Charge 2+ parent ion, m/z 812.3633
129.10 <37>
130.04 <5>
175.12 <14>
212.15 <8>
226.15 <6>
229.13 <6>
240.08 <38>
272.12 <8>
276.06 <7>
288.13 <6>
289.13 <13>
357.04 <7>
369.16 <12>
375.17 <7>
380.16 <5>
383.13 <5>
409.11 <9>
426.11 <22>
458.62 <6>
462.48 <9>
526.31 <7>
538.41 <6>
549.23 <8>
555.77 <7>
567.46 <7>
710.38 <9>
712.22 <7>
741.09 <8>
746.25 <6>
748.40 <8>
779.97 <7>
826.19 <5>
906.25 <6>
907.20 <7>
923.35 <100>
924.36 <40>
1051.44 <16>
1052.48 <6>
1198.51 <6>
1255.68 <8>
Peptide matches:
1) (-nh3)-QQEGFKPNYMENR [very strong]
PTMs: ammonia loss on the N-terminus
Bond coverage: 10 of 12
Order not fixed by the main ion series: Q1-Q2, M10-E11
Labelled peaks:
m/z 175.12: y1
m/z 212.15: a2
m/z 240.08: b2
m/z 272.12: y2-NH3
m/z 289.13: y2
m/z 369.16: b3
m/z 409.11: b4-NH3
m/z 426.11: b4
m/z 462.48: y7(2+)
m/z 526.31: y8(2+)
m/z 549.23: y4
m/z 712.22: y5
m/z 826.19: y6
m/z 923.35: y7
m/z 924.36: y7 M+1
m/z 1051.44: y8
m/z 1052.48: y8 M+1
m/z 1198.51: y9
m/z 1255.68: y10

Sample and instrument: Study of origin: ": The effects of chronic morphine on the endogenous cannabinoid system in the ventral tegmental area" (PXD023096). Sample species: Rattus norvegicus. The sample: strain: Sprague Dawley; material: ventral tegmental area tissue; extract: RIPA lysate, SDS-PAGE in-gel trypsin digest. Note that the instrument was Orbitrap Fusion Lumos. Fragment m/z values are accurate only to about 0.5.